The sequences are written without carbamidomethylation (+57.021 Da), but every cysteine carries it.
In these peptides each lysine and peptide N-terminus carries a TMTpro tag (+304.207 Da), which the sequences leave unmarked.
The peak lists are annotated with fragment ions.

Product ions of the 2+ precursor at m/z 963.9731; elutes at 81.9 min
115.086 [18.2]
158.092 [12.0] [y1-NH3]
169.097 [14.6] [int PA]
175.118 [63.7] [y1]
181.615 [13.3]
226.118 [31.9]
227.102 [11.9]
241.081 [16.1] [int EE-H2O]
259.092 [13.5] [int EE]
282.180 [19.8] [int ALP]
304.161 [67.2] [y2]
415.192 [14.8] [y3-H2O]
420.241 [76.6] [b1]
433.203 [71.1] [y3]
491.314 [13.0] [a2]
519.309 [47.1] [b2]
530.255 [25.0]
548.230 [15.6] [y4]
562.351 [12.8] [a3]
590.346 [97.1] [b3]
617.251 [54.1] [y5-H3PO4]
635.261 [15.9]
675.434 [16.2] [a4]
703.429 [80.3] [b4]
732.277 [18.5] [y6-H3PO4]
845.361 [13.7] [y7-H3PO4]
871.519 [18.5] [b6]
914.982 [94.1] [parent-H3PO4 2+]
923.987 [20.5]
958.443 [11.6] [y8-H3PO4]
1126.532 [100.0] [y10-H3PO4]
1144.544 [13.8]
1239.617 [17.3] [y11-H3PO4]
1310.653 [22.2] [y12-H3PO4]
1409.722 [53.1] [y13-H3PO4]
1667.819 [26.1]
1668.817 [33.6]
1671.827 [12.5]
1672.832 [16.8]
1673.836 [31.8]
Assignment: DVALPALLDS(+79.97)DEER, 99%
Monoisotopic mass: 1925.9308 Da
Mass error: +0.4 ppm
Cleavages seen: 9 of 13
Protein match: Transmembrane protein 87A (TMEM87A, Q8NBN3)
Residues: 531-544
Stretches of unproven order: P5-A6, L7-S10

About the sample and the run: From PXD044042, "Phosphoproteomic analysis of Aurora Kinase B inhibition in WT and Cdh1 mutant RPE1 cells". Origin (species): Homo sapiens. Proteins were subjected to digestion with trypsin. The mass spectrometer used was Orbitrap Eclipse, with HCD as the fragmentation method.